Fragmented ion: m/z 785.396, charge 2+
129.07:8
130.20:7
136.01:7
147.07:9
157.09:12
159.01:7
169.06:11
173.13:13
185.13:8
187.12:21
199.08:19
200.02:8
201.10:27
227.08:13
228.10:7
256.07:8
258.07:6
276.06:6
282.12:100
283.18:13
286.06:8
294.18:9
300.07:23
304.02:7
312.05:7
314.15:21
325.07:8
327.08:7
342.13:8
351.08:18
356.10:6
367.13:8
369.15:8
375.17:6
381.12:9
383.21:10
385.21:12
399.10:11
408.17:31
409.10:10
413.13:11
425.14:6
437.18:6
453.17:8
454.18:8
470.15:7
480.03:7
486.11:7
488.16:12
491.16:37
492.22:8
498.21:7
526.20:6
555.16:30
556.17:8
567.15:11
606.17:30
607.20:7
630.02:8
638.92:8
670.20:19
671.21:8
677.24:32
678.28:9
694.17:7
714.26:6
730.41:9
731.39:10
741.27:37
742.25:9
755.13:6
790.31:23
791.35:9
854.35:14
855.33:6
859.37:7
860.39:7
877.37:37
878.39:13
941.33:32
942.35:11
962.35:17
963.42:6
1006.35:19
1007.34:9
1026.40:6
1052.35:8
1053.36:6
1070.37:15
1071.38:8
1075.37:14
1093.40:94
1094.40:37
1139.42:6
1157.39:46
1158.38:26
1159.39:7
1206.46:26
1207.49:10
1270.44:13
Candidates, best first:
- VSLLSESLADM[Oxidation]GGFK, confident, 99%
PTMs: oxidation on M11
Formula: C68H112N16O24S
Theoretical neutral mass: 1568.7756 Da
From protein: Peptide chain release factor 1 (prfA, Q110D7)
Position in protein: 151-165
Observed mass: 1568.777 Da
Annotation:
m/z 129.07: y1-18
m/z 147.07: y1
m/z 159.01: a2
m/z 169.06: b2-18
m/z 187.12: b2
m/z 276.06: y2-18
m/z 282.12: b3-18
m/z 294.18: y2
m/z 300.07: b3
m/z 351.08: y3
m/z 385.21: a4
m/z 408.17: y4
m/z 409.10: y4 isotope
m/z 413.13: b4
m/z 555.16: y5
m/z 556.17: y5 isotope
m/z 670.20: y6
m/z 671.21: y6 isotope
m/z 741.27: y7
m/z 742.25: y7 isotope
m/z 854.35: y8
m/z 855.33: y8 isotope
m/z 941.33: y9
m/z 942.35: y9 isotope
m/z 1052.35: y10-18
m/z 1070.37: y10
m/z 1071.38: y10 isotope
m/z 1139.42: y11-18
m/z 1157.39: y11
m/z 1158.38: y11 isotope
m/z 1270.44: y12

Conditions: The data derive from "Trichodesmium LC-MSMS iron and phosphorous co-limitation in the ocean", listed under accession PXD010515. Species sampled: Trichodesmium erythraeum IMS101. The sample: strain: IMS101. Digested with trypsin. The instrument used was Orbitrap Fusion. Expect fragment mass errors of up to 0.5 m/z.